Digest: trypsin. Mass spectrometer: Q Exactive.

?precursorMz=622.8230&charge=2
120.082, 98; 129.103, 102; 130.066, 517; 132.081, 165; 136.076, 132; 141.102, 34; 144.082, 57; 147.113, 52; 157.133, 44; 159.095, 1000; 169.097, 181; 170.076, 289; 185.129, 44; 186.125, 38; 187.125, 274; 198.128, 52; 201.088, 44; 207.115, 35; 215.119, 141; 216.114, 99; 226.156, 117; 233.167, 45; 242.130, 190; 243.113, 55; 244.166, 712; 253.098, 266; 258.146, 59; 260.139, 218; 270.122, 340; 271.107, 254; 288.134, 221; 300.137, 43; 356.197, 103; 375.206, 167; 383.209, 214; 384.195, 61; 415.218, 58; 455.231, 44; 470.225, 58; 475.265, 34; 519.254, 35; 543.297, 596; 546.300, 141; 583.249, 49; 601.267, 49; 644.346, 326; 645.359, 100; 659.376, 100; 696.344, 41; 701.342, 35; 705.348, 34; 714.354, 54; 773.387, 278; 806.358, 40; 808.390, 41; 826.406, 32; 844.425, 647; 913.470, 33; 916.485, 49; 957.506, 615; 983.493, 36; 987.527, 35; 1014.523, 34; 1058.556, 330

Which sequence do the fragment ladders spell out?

The neutral mass of the precursor (m/z 622.8230, 2+) is 1243.631 Da.

Stepping through the y ions from the C-terminus, beginning from water plus a proton (19.018):
y1 147.113: +128.095 = K
y2 244.166: +97.053 = P
y3 375.206: +131.040 = M
y5 543.297: +168.091 = a gap (could be A + P, in either order)
y6 644.346: +101.049 = T
y7 773.387: +129.041 = E
y8 844.425: +71.038 = A
y9 957.506: +113.081 = L/I
y10 1058.556: +101.050 = T
Remainder from the last y ion to MH+: 186.08 = W

Putting the steps together: WTLAET<gap 168.091>MPK. This is not a full sequence. Any L could be I.

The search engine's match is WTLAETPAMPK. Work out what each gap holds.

PA accounts for the 168.091 gap (calc. 168.090).
The peptide's calculated mass is 1243.627 Da.

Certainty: 99%
Fragment ions:
147.11  y1
244.17  y2
375.21  y3
543.30  y5
644.35  y6
773.39  y7
844.43  y8
957.51  y9
1058.56  y10
288.13  b2
129.10  y1-H2O
226.16  y2-H2O
826.41  y8-H2O
270.12  b2-H2O
383.21  b3-H2O
260.14  a2
141.10  internal-PA-CO
157.13  internal-LA-CO
169.10  internal-PA
185.13  internal-LA
201.09  internal-AE
300.14  internal-PAM
415.22  internal-TLAE